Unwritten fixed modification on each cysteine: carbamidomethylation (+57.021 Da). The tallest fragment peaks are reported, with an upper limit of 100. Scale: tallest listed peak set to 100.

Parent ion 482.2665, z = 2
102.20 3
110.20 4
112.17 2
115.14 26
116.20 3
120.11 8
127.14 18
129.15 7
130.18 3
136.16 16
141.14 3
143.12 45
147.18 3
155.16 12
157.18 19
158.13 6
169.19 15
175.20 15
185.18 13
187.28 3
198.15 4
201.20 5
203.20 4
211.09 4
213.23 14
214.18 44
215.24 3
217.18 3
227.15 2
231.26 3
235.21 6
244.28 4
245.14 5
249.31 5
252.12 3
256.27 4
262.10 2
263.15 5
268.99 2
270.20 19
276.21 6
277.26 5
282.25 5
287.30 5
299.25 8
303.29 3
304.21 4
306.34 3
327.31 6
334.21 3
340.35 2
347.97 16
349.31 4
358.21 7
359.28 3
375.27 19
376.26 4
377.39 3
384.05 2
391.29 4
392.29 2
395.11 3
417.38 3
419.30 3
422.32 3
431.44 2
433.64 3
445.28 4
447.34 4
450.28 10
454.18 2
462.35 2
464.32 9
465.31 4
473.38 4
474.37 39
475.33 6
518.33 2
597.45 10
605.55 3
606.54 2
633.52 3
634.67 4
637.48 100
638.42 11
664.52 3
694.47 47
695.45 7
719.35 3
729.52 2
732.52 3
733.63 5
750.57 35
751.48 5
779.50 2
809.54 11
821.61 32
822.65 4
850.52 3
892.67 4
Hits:
1. AAALYVAER (99%)
PTMs: none; Formula: C43H70N12O13; Calculated monoisotopic mass: 962.5185 Da; Mass error: -0.1 ppm; Matched intensity: 51%; Backbone bonds with an ion: 7 of 8; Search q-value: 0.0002; Neutral mass: 962.518 Da; Residues the ladder does not order: none
Ion assignments:
637.48	y5
143.12	b2
214.18	b3
474.37	y4
750.57	y6
821.61	y7
115.14	a2
157.18	y1-H2O
375.27	y3
136.16	immonium Y
175.20	y1
638.42	y5 iso1
299.25	a4
358.21	y3-NH3
327.31	b4
475.33	y4 iso1
751.48	y6 iso1
376.26	y3 iso1
304.21	y2
822.65	y7 iso1
732.52	y6-H2O
359.28	y3-NH3 iso1

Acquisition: The digesting enzyme was trypsin. Method used for fragmentation: HCD. MS2 resolution: low (0.5 m/z tolerance).